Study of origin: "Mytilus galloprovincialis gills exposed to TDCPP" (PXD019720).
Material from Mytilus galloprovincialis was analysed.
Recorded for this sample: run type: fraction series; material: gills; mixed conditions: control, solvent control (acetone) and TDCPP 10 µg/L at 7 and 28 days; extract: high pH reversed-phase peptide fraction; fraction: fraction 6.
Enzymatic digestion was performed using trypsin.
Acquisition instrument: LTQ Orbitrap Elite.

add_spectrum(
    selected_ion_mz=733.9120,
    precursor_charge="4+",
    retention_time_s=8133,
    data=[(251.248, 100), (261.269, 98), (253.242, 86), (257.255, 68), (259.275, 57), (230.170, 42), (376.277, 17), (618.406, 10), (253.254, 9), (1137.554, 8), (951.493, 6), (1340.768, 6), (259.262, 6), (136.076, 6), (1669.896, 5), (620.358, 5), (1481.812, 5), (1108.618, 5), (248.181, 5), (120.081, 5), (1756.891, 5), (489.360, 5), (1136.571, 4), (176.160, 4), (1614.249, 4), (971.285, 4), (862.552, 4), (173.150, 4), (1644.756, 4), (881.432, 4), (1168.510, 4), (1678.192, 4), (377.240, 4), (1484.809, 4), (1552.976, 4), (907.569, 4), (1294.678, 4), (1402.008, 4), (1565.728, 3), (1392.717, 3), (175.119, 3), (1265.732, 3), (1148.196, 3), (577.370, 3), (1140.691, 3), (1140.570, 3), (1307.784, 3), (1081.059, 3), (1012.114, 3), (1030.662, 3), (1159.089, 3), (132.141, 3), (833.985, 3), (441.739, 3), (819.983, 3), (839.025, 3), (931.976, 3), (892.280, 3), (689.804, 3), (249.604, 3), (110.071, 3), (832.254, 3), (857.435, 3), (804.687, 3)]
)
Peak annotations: 376.277 is y1 +K(+229.16) | 489.360 is y2 +I | 618.406 is y3 +E | 819.983 is y11++ | 377.240 is b1 +(+229.16)-F | 862.552 is b3 +K(+229.16)Q | 1108.618 is b5 +MD | 1294.678 is b7 +AD | 120.081 is imm(F) | 230.170 is tag ion
What it could be:
#1 (+229.16)-FK(+229.16)QMDADGSGFLSK(+229.16)DEIK(+229.16) - highly likely
Modifications: a TMT 6/10/11-plex tag on the N-terminus, a TMT 6/10/11-plex tag on K2, a TMT 6/10/11-plex tag on K14 and a TMT 6/10/11-plex tag on K18 | Chemical formula: C120[13C]16H218N26[15N]4O38S | Intensity explained: 14% | Protein match: Sulfhydryl light chain (MGAL_10B031769, A0A8B6CFE5) | Observed mass: 2931.619 Da